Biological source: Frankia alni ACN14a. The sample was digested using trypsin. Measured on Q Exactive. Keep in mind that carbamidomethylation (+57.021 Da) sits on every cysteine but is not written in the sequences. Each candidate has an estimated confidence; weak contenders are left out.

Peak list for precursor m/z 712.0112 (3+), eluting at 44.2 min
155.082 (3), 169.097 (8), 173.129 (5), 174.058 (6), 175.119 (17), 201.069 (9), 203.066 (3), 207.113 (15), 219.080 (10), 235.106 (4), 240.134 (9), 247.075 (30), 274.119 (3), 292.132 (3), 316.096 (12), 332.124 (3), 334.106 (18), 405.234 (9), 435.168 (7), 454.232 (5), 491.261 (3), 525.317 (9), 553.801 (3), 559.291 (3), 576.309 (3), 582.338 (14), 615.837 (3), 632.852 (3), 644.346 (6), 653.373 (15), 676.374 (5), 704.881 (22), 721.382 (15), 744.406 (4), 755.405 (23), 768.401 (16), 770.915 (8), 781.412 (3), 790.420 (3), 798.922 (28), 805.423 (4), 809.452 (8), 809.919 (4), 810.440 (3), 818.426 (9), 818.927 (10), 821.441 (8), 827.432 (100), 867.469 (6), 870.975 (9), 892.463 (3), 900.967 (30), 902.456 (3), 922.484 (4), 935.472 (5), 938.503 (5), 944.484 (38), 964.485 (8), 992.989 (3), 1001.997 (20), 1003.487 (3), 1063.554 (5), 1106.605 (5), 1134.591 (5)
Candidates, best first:
1. MDSFGSTGSLAVGDRTYTIR	99%
PTMs: none | Formula: C90H144N26O32S | Precursor mass error: -2.0 ppm | Bonds covered: 13 of 19 | Taxon: Frankia alni | Observed mass: 2133.012 Da | Stretches of unproven order: A11-V12, G13-D14, R15-I19
Fragment assignments:
y16++: 827.43
y18++: 944.48
y17++: 900.97
b2: 247.08
y15++: 798.92
y14++: 755.41
y13++: 704.88
y19++: 1002.00
b3: 334.11
y1: 175.12
internal SF-CO: 207.11
b3-H2O: 316.10
a2: 219.08
y16-NH3++: 818.93
y16-H2O++: 818.43
y6++: 405.23
y8-NH3: 964.49
y18-H2O++: 935.47
y7-NH3++: 454.23
y12++: 676.37
y9-NH3: 1063.55
y10-NH3: 1134.59
internal SF: 235.11
y19-H2O++: 992.99
internal DS: 203.07
y10++: 576.31
y8++: 491.26
y11++: 632.85